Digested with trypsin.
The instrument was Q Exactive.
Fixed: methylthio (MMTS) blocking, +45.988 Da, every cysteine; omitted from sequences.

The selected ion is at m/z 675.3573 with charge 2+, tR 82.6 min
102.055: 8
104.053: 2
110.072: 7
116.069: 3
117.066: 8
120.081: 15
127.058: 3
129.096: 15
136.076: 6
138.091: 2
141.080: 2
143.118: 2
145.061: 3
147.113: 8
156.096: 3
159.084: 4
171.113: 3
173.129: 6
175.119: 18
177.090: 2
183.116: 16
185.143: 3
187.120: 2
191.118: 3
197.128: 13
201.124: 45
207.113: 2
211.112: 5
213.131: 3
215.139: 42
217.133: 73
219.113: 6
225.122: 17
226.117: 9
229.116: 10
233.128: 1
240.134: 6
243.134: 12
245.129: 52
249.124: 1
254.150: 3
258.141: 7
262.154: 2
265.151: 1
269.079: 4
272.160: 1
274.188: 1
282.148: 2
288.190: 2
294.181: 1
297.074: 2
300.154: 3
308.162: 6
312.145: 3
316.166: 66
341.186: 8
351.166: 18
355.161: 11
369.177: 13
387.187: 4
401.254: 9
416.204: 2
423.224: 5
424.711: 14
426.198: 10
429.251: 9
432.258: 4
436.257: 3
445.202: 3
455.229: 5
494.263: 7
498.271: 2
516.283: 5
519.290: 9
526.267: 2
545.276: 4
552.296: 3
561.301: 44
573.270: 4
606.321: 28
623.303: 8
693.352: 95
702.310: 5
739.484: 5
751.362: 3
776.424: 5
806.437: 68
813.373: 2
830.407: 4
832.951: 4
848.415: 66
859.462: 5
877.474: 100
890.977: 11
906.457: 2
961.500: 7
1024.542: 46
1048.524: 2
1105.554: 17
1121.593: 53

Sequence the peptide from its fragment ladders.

The precursor appears at m/z 675.3573 with charge 2+; its neutral mass is 1348.700 Da.

Series: y; read from: C-terminus; start: water plus a proton (19.018):
y1 175.119: +156.101 = R
y2 274.188: +99.069 = V
y4 432.258: +158.070 = possibly A + S, or G + T (order not shown)
y5 519.290: +87.032 = S
y6 606.321: +87.031 = S
y7 693.352: +87.031 = S
y8 806.437: +113.085 = L/I
y9 877.474: +71.037 = A
y10 1024.542: +147.068 = F
y11 1121.593: +97.051 = P
Going from the last y ion to the whole peptide (MH+): 228.11 = possibly D + L/I, or E + V (order not shown)

Together the steps give <gap 228.11>PFALSSS<gap 158.070>VR, with each open stretch written as its mass. L is written for L/I.

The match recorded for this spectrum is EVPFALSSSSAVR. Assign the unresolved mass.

EV weighs 228.111, for the gap of 228.11.
SA weighs 158.069, for the gap of 158.070.
Whole peptide: calculated 1348.699 Da, measured 1348.700.

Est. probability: 99%
Explained peaks:
  877.474 y9
  693.352 y7
  217.133 int. PF-CO
  806.437 y8
  316.166 int. PFA
  1121.593 y11
  245.129 int. PF
  1024.542 y10
  201.124 a2
  561.301 y11²⁺
  606.321 y6
  175.119 y1
  120.081 imm F
  197.128 int. VP
  229.116 b2
  429.251 int. PFAL
  519.290 y5
  102.055 a1
  219.113 int. FA
  308.162 b3-H2O
  455.229 b4-H2O
  859.462 y9-H2O
  516.283 int. PFALS
  432.258 y4
  171.113 int. AV
  552.296 y11-H2O²⁺
  254.150 int. ALS-H2O
  191.118 int. FA-CO
  526.267 b5-H2O
  143.118 int. AV-CO
  274.188 y2
  272.160 int. ALS